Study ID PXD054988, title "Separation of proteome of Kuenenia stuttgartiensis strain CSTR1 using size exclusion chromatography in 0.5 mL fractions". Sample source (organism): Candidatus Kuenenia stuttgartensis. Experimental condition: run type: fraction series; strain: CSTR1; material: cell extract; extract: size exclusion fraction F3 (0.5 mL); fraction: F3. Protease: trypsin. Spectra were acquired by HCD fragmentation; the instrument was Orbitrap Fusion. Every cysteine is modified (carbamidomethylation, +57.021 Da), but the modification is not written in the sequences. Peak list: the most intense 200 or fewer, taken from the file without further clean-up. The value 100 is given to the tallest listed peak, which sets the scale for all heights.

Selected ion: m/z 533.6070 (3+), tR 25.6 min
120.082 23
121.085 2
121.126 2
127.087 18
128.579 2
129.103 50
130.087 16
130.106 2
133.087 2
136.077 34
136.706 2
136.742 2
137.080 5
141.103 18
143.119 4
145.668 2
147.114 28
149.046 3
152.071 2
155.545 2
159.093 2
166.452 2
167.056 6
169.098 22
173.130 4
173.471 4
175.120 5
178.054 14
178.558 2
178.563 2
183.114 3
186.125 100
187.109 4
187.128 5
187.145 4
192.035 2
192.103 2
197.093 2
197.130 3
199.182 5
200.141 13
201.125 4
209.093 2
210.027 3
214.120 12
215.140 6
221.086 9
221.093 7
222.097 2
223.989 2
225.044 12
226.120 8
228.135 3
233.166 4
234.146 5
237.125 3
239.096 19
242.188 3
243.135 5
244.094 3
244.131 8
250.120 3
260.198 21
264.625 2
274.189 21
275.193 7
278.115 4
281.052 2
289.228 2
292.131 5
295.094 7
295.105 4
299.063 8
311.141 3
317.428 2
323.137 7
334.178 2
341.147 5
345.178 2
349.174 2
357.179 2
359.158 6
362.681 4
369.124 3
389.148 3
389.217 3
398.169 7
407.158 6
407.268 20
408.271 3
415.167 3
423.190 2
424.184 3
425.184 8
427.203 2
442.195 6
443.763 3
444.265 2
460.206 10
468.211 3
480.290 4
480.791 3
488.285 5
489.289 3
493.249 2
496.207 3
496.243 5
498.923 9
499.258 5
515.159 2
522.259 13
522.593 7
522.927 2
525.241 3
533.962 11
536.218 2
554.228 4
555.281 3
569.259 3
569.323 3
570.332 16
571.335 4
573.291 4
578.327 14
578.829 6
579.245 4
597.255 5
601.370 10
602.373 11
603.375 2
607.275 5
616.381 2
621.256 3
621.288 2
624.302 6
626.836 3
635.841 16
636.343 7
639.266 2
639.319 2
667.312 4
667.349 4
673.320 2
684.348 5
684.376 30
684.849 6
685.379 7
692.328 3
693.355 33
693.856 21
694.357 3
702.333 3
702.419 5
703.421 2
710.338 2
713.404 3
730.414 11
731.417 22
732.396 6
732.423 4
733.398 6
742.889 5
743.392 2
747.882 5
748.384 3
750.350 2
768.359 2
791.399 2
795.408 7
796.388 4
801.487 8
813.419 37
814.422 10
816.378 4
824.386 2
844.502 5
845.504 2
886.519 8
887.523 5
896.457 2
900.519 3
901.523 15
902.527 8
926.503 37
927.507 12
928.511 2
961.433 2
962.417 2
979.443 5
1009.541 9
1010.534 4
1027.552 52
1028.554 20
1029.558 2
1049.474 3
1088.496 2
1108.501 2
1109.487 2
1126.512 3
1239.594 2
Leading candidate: NVDDKTLENYFIK
Estimated confidence: 0.99
Mods: none
Elemental formula: C72H111N17O24
Calculated mass: 1597.7988 Da
Share of listed intensity explained: 54%
Bonds covered: 12 of 12
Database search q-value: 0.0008
Order not shown by the fragments: none
Peak assignments: 147.114 is y_1; 260.198 is y_2; 407.268 is y_3; 570.332 is y_4; 684.376 is y_5; 813.419 is y_6; 926.503 is y_7; 1027.552 is y_8; 578.327 is y_9(2+); 635.841 is y_10(2+); 693.355 is y_11(2+); 742.889 is y_12(2+); 214.120 is b_2; 673.320 is b_6; 129.103 is y_1-H2O; 130.087 is y_1-NH3; 242.188 is y_2-H2O; 667.349 is y_5-NH3; 334.178 is y_5-NH3(2+); 795.408 is y_6-H2O; 796.388 is y_6-NH3; 1009.541 is y_8-H2O; 569.323 is y_9-H2O(2+); 626.836 is y_10-H2O(2+); 684.348 is y_11-H2O(2+); 197.093 is b_2-NH3; 186.125 is a_2; 187.145 is internal-TL-CO; 197.130 is internal-TL-H2O; 215.140 is internal-TL; 243.135 is internal-LE; 244.094 is internal-EN; 244.131 is internal-DK; 250.120 is internal-NY-CO; 278.115 is internal-NY; 311.141 is internal-YF; 345.178 is internal-DKT; 357.179 is internal-LEN; 359.158 is internal-DDK; 389.148 is internal-ENY-H2O; 407.158 is internal-ENY; 425.184 is internal-NYF; 460.206 is internal-DDKT; 554.228 is internal-ENYF; 120.082 is immonium F; 136.077 is immonium Y; 121.085 is immonium F iso1; 130.106 is y_1-H2O iso1; 137.080 is immonium Y iso1; 187.128 is a_2 iso1; 408.271 is y_3 iso1; 571.335 is y_4 iso1; 578.829 is y_9(2+) iso1; 636.343 is y_10(2+) iso1; 684.849 is y_11-H2O(2+) iso1; 685.379 is y_5 iso1; 693.856 is y_11(2+) iso1; 694.357 is y_11(2+) iso2; 743.392 is y_12(2+) iso1; 814.422 is y_6 iso1; 927.507 is y_7 iso1; 928.511 is y_7 iso2; 1028.554 is y_8 iso1; 1029.558 is y_8 iso2